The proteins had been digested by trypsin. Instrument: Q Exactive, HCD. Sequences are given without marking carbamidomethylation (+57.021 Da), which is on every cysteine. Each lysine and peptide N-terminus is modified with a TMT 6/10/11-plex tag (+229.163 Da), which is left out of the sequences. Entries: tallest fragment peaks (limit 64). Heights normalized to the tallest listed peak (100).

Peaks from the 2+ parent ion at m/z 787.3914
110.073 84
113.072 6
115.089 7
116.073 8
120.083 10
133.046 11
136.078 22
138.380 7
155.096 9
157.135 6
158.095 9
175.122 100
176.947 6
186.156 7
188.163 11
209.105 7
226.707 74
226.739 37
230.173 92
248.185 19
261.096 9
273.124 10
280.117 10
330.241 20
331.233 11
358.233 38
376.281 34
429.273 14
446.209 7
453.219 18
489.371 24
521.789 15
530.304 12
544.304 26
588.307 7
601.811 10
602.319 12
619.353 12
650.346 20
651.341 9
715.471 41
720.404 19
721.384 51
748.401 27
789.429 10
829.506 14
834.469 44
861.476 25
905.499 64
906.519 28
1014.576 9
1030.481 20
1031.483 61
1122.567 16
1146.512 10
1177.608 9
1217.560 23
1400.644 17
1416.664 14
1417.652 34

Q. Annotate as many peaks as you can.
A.
mz,ion
120.083,Imm-F
136.078,Imm-Y
158.095,y1-NH3
175.122,y1
230.173,cleaved tag
273.124,y2-NH3
330.241,a1
358.233,b1
429.273,b2
453.219,y3
544.304,b3
720.404,a5
748.401,b5
861.476,b6
1030.481,y8

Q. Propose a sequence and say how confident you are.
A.
1. QADGFLMEYDR, probability 99%

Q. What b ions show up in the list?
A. b1, b2, b3, b5 and b6.